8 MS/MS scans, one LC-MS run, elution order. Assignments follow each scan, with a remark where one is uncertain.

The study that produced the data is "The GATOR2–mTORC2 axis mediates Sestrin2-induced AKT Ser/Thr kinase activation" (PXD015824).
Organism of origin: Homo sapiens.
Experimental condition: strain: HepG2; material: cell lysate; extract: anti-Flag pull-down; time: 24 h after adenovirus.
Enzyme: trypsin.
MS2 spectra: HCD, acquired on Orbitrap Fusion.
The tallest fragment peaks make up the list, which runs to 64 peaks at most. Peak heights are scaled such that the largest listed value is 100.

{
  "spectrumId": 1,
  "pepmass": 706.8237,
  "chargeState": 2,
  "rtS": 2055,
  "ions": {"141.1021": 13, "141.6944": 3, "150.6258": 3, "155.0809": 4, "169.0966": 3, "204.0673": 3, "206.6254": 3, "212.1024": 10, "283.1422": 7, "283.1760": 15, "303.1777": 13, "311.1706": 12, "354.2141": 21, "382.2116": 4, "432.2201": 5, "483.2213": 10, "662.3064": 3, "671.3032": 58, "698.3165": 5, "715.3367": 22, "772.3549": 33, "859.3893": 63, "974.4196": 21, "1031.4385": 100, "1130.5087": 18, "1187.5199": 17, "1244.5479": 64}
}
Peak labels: 303.1777 [y2] | 432.2201 [y3] | 715.3367 [y6] | 772.3549 [y7] | 859.3893 [y8] | 974.4196 [y9] | 1031.4385 [y10] | 1130.5087 [y11] | 1187.5199 [y12] | 1244.5479 [y13] | 671.3032 [y14^2] | 169.0966 [b2] | 283.1422 [b4] | 382.2116 [b5] | 698.3165 [b9] | 662.3064 [y14-H2O^2] | 141.1021 [a2] | 354.2141 [a5] | 155.0809 [internal-PG] | 212.1024 [internal-PGG] | 311.1706 [internal-PGGV] | 483.2213 [internal-PGGVGD]
Best hit: APGGVGDSGPGEEQR - 99%

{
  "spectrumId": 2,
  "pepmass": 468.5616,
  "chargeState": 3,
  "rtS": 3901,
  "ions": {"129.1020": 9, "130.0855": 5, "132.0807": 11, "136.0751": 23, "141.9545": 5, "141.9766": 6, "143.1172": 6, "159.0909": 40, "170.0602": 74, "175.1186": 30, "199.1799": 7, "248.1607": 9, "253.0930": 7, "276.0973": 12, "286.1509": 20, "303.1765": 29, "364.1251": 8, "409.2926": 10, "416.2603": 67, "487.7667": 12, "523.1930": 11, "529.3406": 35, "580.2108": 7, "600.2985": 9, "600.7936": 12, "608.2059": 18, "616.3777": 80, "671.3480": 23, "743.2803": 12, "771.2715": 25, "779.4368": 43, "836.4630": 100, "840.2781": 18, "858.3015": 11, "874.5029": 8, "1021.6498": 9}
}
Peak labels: 175.1186 [y1] | 303.1765 [y2] | 416.2603 [y3] | 529.3406 [y4] | 616.3777 [y5] | 779.4368 [y6] | 836.4630 [y7] | 286.1509 [y2-NH3] | 600.2985 [y10-H2O^2] | 600.7936 [y10-NH3^2] | 253.0930 [internal-DH] | 136.0751 [Y immonium] | 159.0909 [W immonium]
Best hit: WEDHGYSLIQR - 99%

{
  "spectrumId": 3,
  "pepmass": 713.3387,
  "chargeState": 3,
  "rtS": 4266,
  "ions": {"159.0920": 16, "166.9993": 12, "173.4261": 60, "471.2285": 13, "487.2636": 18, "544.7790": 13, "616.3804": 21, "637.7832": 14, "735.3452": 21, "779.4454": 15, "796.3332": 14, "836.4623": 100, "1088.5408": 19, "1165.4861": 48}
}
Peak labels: 616.3804 [y5] | 779.4454 [y6] | 836.4623 [y7] | 487.2636 [y8^2] | 1088.5408 [y9] | 544.7790 [y9^2] | 471.2285 [b4] | 735.3452 [b6] | 1165.4861 [b9] | 796.3332 [b13-H2O^2] | 159.0920 [W immonium]
Best hit: RAQDYTWEDHGYSLIQR - 90%

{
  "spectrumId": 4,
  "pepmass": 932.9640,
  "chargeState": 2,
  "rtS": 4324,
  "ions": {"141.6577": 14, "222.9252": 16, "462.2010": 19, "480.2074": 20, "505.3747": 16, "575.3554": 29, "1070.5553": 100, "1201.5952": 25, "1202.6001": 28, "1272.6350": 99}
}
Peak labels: 575.3554 [y5] | 1070.5553 [y10] | 1201.5952 [y11] | 1272.6350 [y12] | 480.2074 [b4] | 462.2010 [b4-H2O] | 1202.6001 [y11 13C]
Best hit: TYNTIAMHSGVDTSVLR - 90%

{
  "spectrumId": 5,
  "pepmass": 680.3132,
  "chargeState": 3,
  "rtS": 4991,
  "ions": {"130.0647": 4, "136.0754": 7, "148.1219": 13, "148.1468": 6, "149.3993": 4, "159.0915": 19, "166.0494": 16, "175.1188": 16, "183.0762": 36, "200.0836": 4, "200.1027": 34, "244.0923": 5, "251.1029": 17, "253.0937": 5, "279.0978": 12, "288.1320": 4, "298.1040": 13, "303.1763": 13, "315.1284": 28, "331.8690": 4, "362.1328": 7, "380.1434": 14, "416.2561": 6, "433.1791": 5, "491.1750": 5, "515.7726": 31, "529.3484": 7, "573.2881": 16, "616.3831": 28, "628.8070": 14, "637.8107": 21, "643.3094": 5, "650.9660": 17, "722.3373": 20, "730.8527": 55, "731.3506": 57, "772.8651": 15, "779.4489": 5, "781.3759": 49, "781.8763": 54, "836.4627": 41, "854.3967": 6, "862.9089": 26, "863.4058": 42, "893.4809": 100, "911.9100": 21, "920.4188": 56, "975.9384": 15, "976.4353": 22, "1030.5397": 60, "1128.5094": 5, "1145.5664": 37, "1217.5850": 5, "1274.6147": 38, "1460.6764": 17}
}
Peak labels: 175.1188 [y1] | 303.1763 [y2] | 416.2561 [y3] | 529.3484 [y4] | 616.3831 [y5] | 779.4489 [y6] | 836.4627 [y7] | 1030.5397 [y8] | 515.7726 [y8^2] | 1145.5664 [y9] | 573.2881 [y9^2] | 1274.6147 [y10] | 637.8107 [y10^2] | 1460.6764 [y11] | 730.8527 [y11^2] | 781.3759 [y12^2] | 862.9089 [y13^2] | 920.4188 [y14^2] | 200.1027 [b2] | 315.1284 [b3] | 628.8070 [y10-H2O^2] | 722.3373 [y11-NH3^2] | 772.8651 [y12-NH3^2] | 854.3967 [y13-NH3^2] | 911.9100 [y14-NH3^2] | 975.9384 [y15-NH3^2] | 183.0762 [b2-NH3] | 298.1040 [b3-NH3] | 244.0923 [internal-QD] | 251.1029 [internal-YS] | 279.0978 [internal-DY] | 288.1320 [internal-TW] | 362.1328 [internal-DYT-H2O] | 380.1434 [internal-DYT] | 136.0754 [Y immonium] | 159.0915 [W immonium] | 731.3506 [y11^2 13C] | 781.8763 [y12^2 13C] | 863.4058 [y13^2 13C] | 976.4353 [y15-NH3^2 13C]
Best hit: AQDYTWEDH[+57.0215]GYSLIQR - 70%

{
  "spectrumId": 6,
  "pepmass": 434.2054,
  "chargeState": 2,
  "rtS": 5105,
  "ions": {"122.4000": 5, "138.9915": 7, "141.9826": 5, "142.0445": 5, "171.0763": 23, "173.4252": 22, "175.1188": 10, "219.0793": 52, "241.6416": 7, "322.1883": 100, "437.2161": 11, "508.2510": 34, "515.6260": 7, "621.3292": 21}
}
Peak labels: 175.1188 [y1] | 322.1883 [y2] | 437.2161 [y3] | 508.2510 [y4] | 621.3292 [y5] | 219.0793 [a2]
Best hit: DMLAN[+0.9840]FR - 99%

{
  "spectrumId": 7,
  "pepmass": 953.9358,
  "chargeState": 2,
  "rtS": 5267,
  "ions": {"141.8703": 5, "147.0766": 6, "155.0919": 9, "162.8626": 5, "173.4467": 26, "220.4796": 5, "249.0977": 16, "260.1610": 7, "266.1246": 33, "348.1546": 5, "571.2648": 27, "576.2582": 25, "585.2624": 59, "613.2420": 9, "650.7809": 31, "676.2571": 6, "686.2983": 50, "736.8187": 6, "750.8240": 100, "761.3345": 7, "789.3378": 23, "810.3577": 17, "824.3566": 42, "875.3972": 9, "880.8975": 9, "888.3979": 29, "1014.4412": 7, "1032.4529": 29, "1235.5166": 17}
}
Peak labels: 147.0766 [y1] | 260.1610 [y2] | 875.3972 [y7] | 266.1246 [b2] | 676.2571 [b5] | 789.3378 [b6] | 888.3979 [b7] | 1032.4529 [b9] | 585.2624 [b10^2] | 650.7809 [b11^2] | 686.2983 [b12^2] | 750.8240 [b13^2] | 824.3566 [b14^2] | 880.8975 [b15^2] | 249.0977 [b2-NH3] | 1014.4412 [b9-H2O] | 576.2582 [b10-H2O^2] | 348.1546 [internal-AEF]
Best hit: HQC[+57.0215]SYLVGSHMAEFLQ - 99%

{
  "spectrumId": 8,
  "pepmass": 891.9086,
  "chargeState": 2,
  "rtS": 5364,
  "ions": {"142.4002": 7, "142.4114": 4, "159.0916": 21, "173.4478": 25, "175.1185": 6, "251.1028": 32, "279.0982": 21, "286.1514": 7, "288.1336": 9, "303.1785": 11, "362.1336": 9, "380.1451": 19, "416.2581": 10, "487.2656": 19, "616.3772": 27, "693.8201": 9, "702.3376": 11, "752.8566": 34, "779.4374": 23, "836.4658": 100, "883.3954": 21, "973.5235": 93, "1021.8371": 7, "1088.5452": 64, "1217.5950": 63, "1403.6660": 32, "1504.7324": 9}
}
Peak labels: 175.1185 [y1] | 303.1785 [y2] | 416.2581 [y3] | 616.3772 [y5] | 779.4374 [y6] | 836.4658 [y7] | 973.5235 [y8] | 487.2656 [y8^2] | 1088.5452 [y9] | 1217.5950 [y10] | 1403.6660 [y11] | 702.3376 [y11^2] | 1504.7324 [y12] | 752.8566 [y12^2] | 279.0982 [b2] | 380.1451 [b3] | 286.1514 [y2-NH3] | 693.8201 [y11-NH3^2] | 362.1336 [b3-H2O] | 251.1028 [a2] | 883.3954 [precursor-NH3^2] | 288.1336 [internal-TW] | 159.0916 [W immonium]
Best hit: DYTWEDHGYSLIQR - 99%